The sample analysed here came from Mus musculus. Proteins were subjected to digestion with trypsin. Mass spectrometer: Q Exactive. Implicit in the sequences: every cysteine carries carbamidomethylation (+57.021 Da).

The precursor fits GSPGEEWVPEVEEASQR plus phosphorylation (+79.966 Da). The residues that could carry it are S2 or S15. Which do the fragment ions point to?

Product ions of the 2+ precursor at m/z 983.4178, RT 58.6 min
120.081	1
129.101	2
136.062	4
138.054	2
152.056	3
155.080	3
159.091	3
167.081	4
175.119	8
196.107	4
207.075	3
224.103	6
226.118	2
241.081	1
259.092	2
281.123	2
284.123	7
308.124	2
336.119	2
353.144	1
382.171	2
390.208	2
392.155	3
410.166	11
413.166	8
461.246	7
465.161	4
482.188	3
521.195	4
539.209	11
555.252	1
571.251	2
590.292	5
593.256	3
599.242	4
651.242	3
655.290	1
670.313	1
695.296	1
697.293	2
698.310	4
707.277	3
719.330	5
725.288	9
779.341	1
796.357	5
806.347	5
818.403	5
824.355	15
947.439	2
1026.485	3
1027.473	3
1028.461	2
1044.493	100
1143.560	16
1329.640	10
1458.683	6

Site = S2; peptide = GS(ph)PGEEWVPEVEEASQR. Checked against y9 at 1044.493, y10 at 1143.560 and y11 at 1329.640: S2 fits, no fit for S15.

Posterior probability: 0.99
Peak labels: int(PG) (155.080); imm W (159.091); y1 (175.119); b3-H3PO4 (224.103); int(EE-H2O) (241.081); int(EE) (259.092); b4-H3PO4 (281.123); int(PGE) (284.123); y3 (390.208); b5-H3PO4 (410.166); int(PGEE) (413.166); y4 (461.246); b6-H3PO4 (539.209); y5 (590.292); int(PGEEW) (599.242); int(PEVEEA) (655.290); int(PGEEWV) (698.310); y6 (719.330); b7-H3PO4 (725.288); y7 (818.403); b8-H3PO4 (824.355); y8 (947.439); y9-H2O (1026.485); y9-NH3 (1027.473); y9 (1044.493); y10 (1143.560); y11 (1329.640); y12 (1458.683)